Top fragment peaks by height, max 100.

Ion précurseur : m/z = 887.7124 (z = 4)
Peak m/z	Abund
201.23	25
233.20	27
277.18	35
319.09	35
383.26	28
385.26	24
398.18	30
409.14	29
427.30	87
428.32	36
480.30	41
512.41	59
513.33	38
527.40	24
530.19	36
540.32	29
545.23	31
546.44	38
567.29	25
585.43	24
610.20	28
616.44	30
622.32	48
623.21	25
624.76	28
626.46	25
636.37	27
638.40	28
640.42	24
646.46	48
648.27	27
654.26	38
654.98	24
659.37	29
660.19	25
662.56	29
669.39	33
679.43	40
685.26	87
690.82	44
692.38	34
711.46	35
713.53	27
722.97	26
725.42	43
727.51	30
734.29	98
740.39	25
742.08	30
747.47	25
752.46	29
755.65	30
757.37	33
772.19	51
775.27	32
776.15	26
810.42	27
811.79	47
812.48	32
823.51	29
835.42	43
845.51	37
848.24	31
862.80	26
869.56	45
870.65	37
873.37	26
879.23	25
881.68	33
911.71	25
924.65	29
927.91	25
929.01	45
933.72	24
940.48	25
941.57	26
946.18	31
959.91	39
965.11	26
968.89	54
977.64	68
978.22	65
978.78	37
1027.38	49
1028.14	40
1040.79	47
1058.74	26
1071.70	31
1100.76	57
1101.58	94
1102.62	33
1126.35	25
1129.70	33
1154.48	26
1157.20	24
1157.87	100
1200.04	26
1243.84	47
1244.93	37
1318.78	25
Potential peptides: {"IFHNPHVNVANPKPTSTVVM[Oxidation]IPTIDLGGVFEST": "very likely, 90%"}
Modified residues: oxidation on M20
Elemental formula: C160H251N41O48S
Calculated mass: 3546.8181 Da
Error: +0.7 ppm
Bond coverage: 13 of 32
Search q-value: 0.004
Precursor neutral mass: 3546.820 Da
Cleavage: one end was not made by the enzyme
Peak labels: y9 = 924.65; b3 = 398.18; b4 = 512.41; b7 = 845.51; b8(2+) = 480.30; b9 = 1058.74; b10 = 1129.70; b16(3+) = 585.43; b17(2+) = 927.91; b18(2+) = 977.64; b19(2+) = 1027.38; b19(3+) = 685.26; b20(2+) = 1100.76; b21(2+) = 1157.20; b8-18 = 941.57; a2 = 233.20

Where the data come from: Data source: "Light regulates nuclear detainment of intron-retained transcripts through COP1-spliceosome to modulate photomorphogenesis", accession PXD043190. Organism of origin: Arabidopsis thaliana. Sample conditions: genotype: DCS4 overexpression (Flag tag); treatment: immunoprecipitation bait DCS4 (Flag tag). Protease for the digest: trypsin. MS instrument: Orbitrap Fusion | fragmentation: HCD. Expect fragment mass errors of up to 0.5 m/z.